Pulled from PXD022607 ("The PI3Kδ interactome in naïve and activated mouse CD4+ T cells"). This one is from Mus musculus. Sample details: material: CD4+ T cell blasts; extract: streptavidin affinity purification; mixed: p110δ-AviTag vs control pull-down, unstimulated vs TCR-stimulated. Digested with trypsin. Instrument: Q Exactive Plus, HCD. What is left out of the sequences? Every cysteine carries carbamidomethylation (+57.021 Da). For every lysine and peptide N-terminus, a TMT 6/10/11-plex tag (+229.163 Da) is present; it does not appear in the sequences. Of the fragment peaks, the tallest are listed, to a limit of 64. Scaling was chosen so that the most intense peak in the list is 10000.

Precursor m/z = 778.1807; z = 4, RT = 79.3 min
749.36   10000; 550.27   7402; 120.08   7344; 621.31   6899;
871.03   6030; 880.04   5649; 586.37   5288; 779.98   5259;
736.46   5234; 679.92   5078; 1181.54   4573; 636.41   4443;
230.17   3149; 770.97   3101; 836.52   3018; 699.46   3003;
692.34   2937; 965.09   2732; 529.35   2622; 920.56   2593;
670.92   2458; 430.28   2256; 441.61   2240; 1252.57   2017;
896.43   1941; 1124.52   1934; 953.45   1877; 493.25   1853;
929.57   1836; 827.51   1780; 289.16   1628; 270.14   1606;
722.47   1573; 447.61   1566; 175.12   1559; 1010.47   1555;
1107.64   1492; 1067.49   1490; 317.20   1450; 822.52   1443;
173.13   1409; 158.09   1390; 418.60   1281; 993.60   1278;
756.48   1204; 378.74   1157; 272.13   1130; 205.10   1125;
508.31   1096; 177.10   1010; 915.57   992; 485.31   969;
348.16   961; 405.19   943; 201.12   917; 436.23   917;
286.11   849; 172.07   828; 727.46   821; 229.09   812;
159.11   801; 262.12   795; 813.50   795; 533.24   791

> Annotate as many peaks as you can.
120.08 F immonium, 158.09 y1-17, 172.07 internal-GGG, 173.13 internal-SI-28, 175.12 y1, 177.10 internal-GF-28, 201.12 internal-SI, 205.10 internal-GF, 229.09 internal-GGGG, 230.17 whole tag, 262.12 internal-GGF, 272.13 y3-17, 289.16 y3, 317.20 b1, 430.28 b2, 436.23 y4, 493.25 y5, 529.35 b3, 533.24 y6-17, 550.27 y6, 586.37 b4, 621.31 y7, 636.41 b9^2+, 670.92 b10-18^2+, 679.92 b10^2+, 692.34 y8, 699.46 b5, 727.46 b11-18^2+, 736.46 b11^2+, 749.36 y9, 756.48 b6, 770.97 b12-18^2+, 779.98 b12^2+, 813.50 b7, 827.51 b13-18^2+, 836.52 b13^2+, 871.03 b14-18^2+, 880.04 b14^2+, 896.43 y10, 920.56 b15-18^2+, 929.57 b15^2+, 953.45 y11, 965.09 b16^2+, 993.60 b17^2+, 1010.47 y12, 1067.49 y13, 1107.64 b21^2+, 1124.52 y14, 1181.54 y15, 1252.57 y16

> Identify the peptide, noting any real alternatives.
SLVGLGGTKSISISVAGGGGGFGAAGGFGGR (99%)

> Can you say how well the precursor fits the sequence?
The expected m/z is 778.1844, making the error -4.8 ppm.

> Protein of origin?
Keratin, type II cytoskeletal 2 epidermal (KRT2, P35908, Homo sapiens), residues 62 to 92.

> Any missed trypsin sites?
Yes; the enzyme missed 1, after K9.